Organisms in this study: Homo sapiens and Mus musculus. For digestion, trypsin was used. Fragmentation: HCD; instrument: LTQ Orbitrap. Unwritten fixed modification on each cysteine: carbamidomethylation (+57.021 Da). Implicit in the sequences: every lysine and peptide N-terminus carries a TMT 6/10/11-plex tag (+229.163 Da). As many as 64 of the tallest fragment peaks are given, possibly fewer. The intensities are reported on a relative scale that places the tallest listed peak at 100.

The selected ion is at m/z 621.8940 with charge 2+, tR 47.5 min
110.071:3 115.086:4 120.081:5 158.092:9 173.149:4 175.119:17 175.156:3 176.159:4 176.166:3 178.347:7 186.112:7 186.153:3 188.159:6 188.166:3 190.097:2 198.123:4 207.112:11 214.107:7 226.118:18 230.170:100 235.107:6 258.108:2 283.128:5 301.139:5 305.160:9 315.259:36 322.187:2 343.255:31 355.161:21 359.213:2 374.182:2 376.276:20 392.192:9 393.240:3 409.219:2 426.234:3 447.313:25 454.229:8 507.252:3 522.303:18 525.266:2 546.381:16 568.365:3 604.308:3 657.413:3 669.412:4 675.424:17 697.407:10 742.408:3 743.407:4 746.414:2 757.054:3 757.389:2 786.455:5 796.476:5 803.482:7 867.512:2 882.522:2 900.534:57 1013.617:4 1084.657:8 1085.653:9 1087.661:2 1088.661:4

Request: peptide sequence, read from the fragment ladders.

For the precursor at m/z 621.8940 in charge state 2+, the neutral mass is 1241.773 Da.

y fragments, read from the C-terminus, starting with one water and one proton (19.018):
y1 376.276: +357.258 = K(+229.16)
y2 447.313: +71.037 = A
y3 546.381: +99.068 = V
y4 675.424: +129.043 = E
y5 803.482: +128.058 = Q
y6 900.534: +97.052 = P
What is left from the last y ion to MH+: 342.25 = L/I with the terminal +229.16

b ions in order from the N-terminus, measured from a proton (1.007):
b1 343.255: +342.248 = L/I with the terminal +229.16
b3 568.365: +225.110 = tentatively P + Q, order unknown
b4 697.407: +129.042 = E
b5 796.476: +99.069 = V
b6 867.512: +71.036 = A
Delta (MH+ - H2O - last b): 357.26 = K(+229.16)

The matching peptide is LPQEVAK; 1241.775 Da is its calculated mass. The ladders do not distinguish L from I.

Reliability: 0.99
Peaks accounted for: 230.170 (cleaved tag); 900.534 (y6); 315.259 (a1); 343.255 (b1); 447.313 (y2); 355.161 (internal PQE); 376.276 (y1); 675.424 (y4); 546.381 (y3); 697.407 (b4); 454.229 (internal PQEV); 803.482 (y5); 786.455 (y5-NH3); 796.476 (b5); 669.412 (a4); 393.240 (y5-H2O²⁺); 568.365 (b3); 657.413 (y4-H2O); 882.522 (y6-H2O); 867.512 (b6); 525.266 (internal PQEVA)